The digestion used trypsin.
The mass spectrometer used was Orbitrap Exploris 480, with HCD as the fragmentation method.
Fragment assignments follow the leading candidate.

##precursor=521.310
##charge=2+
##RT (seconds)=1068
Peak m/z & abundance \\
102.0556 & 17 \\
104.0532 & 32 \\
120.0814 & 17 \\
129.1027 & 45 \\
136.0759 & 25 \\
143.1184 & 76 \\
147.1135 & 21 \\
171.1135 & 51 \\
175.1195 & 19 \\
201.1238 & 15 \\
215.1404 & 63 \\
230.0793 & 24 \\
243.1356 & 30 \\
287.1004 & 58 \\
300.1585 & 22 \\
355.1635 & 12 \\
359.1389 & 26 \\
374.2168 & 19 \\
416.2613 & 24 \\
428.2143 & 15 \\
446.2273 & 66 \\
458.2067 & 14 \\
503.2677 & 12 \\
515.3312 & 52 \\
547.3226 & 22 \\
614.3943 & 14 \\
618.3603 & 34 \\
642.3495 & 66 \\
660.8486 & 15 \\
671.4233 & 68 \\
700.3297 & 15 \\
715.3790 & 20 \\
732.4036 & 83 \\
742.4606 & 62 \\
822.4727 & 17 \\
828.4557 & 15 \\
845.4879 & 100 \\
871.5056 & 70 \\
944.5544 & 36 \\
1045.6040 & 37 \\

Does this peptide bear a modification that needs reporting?
No, nothing to report.

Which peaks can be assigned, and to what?
m/z 175.12: y(1) +R
m/z 416.26: y(4) +AVA
m/z 515.33: y(5) +V
m/z 614.39: y(6) +V
m/z 671.42: y(7) +G
m/z 742.46: y(8) +A
m/z 871.51: y(9) +E
m/z 171.11: b(2) +AV
m/z 300.16: b(3) +E
m/z 428.21: b(5) +AG
m/z 143.12: a(2)
m/z 102.06: Imm-E

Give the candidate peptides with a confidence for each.
AVEAGVVAVAR - confident, 99%
Probable co-eluting peptide: IESGMTVLNANTGKK/3 at m/z 521.61, with y(1) 147.11, b(2) 243.14, y(5) 547.32, y(6) 618.36, y(7) 732.40, y(8) 845.49, y(9) 944.55, y(10) 1045.60